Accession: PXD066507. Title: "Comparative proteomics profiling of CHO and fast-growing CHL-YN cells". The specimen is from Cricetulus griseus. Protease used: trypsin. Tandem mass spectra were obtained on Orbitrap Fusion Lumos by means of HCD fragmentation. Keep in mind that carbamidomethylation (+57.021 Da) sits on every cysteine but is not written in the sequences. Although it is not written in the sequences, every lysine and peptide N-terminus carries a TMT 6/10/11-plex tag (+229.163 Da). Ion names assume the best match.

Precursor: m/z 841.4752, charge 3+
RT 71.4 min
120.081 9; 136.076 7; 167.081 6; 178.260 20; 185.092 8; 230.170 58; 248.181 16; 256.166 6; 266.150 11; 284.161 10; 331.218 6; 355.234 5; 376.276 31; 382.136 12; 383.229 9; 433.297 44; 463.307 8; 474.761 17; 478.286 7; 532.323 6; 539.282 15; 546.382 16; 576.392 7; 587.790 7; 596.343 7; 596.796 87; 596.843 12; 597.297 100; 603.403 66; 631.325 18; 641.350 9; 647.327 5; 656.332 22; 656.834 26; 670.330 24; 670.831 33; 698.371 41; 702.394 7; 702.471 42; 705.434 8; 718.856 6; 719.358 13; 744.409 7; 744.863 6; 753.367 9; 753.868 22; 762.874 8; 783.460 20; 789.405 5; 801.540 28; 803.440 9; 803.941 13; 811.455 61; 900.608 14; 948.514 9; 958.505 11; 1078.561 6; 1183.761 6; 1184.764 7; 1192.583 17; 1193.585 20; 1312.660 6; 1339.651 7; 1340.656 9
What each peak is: y1 (376.276) | y2 (433.297) | y3 (546.382) | y4 (603.403) | y5 (702.471) | y6 (801.540) | y7 (900.608) | y10 (1183.761) | b1 (331.218) | b2 (478.286) | b3 (641.350) | b4 (698.371) | b5 (811.455) | b6 (948.514) | b6++ (474.761) | b7++ (539.282) | b8 (1192.583) | b8++ (596.796) | b9 (1339.651) | b9++ (670.330) | b10++ (718.856) | b8-H2O++ (587.790) | b11-H2O++ (753.367) | a5 (783.460) | internal-PS-H2O (167.081) | internal-PS (185.092) | internal-VVG (256.166) | internal-PSV-H2O (266.150) | internal-PSV (284.161) | internal-VVVG (355.234) | internal-HED (382.136) | internal-PSVV (383.229) | immonium F (120.081) | immonium Y (136.076) | whole tag (230.170) | b8++ isotope (597.297) | b9++ isotope (670.831) | y10 isotope (1184.764) | b8 isotope (1193.585) | b9 isotope (1340.656)
Candidate peptides:
  TFYGLHEDFPSVVVVGLGK [confident]
PTMs: only the fixed ones
Molecular formula: C114[13C]8H186N24[15N]2O31
Calculated monoisotopic mass: 2521.3986 Da
Precursor error: +2.0 ppm
Backbone bonds with an ion: 17 of 18
Observed mass: 2521.404 Da